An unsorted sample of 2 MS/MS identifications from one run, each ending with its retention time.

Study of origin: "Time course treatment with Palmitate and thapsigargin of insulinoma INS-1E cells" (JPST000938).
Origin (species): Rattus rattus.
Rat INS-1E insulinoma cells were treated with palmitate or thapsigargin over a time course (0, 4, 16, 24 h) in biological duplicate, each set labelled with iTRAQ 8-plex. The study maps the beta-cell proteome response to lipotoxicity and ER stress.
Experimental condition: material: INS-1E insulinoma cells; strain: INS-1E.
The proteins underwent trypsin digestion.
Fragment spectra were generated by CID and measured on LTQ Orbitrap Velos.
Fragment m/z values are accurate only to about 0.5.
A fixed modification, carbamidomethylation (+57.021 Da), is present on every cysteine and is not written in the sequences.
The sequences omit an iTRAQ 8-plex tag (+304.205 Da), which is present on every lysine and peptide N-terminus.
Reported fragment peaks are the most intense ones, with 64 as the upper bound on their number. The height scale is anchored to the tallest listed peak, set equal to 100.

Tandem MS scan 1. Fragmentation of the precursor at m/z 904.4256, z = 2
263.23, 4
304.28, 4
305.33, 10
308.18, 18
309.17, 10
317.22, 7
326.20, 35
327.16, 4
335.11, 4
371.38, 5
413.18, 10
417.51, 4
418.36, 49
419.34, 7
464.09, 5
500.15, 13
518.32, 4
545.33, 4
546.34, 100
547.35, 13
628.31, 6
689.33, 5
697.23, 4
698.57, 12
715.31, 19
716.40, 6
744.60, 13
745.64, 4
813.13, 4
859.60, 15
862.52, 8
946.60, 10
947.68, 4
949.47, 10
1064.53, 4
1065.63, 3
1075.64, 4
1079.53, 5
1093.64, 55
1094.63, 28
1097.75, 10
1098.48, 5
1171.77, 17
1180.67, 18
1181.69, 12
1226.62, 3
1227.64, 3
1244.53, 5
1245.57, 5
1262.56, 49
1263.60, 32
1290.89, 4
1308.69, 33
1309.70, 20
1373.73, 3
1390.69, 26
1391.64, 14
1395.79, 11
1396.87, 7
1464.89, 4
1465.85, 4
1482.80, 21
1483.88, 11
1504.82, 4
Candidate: LQPTDSFSQSSCF
Confidence in the match: 0.99
Close rivals: n/a
Annotated peaks: 308.18 y2-H2O, 326.20 y2, 413.18 y3, 418.36 b1, 419.34 b1 iso1, 500.15 y4, 518.32 a2, 546.34 b2, 547.35 b2 iso1, 628.31 y5, 697.23 y6-H2O, 715.31 y6, 716.40 y6 iso1, 744.60 b4, 745.64 b4 iso1, 859.60 b5, 862.52 y7, 946.60 b6, 947.68 b6 iso1, 949.47 y8, 1064.53 y9, 1075.64 b7-H2O, 1093.64 b7, 1094.63 b7 iso1, 1180.67 b8, 1181.69 b8 iso1, 1244.53 y11-H2O, 1245.57 y11-NH3, 1262.56 y11, 1263.60 y11 iso1, 1308.69 b9, 1309.70 b9 iso1, 1373.73 y12-NH3, 1390.69 y12, 1391.64 y12 iso1, 1395.79 b10, 1396.87 b10 iso1, 1464.89 b11-H2O, 1482.80 b11, 1483.88 b11 iso1
Eluted at 43.3 min

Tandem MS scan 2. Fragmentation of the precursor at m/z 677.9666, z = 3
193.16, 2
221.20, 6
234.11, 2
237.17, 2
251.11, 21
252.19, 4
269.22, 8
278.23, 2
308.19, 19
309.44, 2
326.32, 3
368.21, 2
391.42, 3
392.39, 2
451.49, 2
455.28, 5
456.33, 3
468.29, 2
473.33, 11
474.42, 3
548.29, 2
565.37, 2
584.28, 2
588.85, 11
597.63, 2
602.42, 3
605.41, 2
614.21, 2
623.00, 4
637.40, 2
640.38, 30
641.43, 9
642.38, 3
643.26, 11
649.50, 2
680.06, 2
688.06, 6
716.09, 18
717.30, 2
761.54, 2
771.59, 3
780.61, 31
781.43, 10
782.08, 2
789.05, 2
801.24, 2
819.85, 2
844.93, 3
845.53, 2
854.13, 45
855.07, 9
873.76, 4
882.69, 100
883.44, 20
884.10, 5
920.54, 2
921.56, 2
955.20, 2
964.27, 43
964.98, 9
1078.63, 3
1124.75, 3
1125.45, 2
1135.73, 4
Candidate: YGDFRADDADEFGYS
Confidence in the match: 0.99
Close rivals: n/a
Annotated peaks: 251.11 y2-H2O, 269.22 y2, 308.19 y3-H2O, 326.32 y3, 455.28 y4-H2O, 473.33 y4, 474.42 y4 iso1, 565.37 b7++, 602.42 y5, 623.00 b8++, 640.38 b3, 641.43 b3 iso1, 649.50 b9-H2O++, 716.09 b10++, 780.61 b11++, 844.93 b12-H2O++, 854.13 b12++, 882.69 b13++, 964.27 b14++
Eluted at 41.7 min